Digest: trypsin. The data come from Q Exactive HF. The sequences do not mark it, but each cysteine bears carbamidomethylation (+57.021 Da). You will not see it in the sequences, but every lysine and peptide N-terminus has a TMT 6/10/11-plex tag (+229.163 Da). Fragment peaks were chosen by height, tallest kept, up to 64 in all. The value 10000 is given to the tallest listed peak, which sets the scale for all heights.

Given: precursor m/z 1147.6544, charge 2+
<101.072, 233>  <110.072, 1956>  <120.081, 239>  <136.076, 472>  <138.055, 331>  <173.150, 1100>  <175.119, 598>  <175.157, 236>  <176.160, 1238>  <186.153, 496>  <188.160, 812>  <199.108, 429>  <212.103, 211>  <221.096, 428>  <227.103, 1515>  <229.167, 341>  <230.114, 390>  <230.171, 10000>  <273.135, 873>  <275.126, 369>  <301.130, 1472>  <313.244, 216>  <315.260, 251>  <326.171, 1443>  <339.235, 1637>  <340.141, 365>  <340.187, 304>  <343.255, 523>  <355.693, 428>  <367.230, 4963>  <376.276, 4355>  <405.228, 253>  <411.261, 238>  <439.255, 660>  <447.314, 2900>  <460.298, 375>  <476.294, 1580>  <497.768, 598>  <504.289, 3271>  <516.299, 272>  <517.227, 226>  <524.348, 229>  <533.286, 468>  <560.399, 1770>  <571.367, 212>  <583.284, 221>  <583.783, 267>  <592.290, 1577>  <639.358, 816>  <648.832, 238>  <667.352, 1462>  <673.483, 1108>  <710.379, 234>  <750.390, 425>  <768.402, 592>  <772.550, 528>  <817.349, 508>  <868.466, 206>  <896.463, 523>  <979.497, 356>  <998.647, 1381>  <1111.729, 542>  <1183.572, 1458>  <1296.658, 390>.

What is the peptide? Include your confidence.
HHYTQTADLPEVLLAK - 0.99

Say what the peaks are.
Q immonium at 101.072, H immonium at 110.072, Y immonium at 136.076, internal PE-CO at 199.108, internal TQ-H2O at 212.103, internal PE at 227.103, internal TQ at 230.114, intact tag at 230.171, internal HY-CO at 273.135, internal HY at 301.130, internal DLP at 326.171, a1 at 339.235, internal LPE at 340.187, b1 at 367.230, y1 at 376.276, internal LPEV at 439.255, y2 at 447.314, a2 at 476.294, b2 at 504.289, y3 at 560.399, b8-H2O++ at 583.284, b8-H2O++ isotope at 583.783, b8++ at 592.290, a3 at 639.358, b9++ at 648.832, b3 at 667.352, y4 at 673.483, b4-H2O at 750.390, b4 at 768.402, y5 at 772.550, a5 at 868.466, b5 at 896.463, b6-H2O at 979.497, y7 at 998.647, y8 at 1111.729, b8 at 1183.572, b9 at 1296.658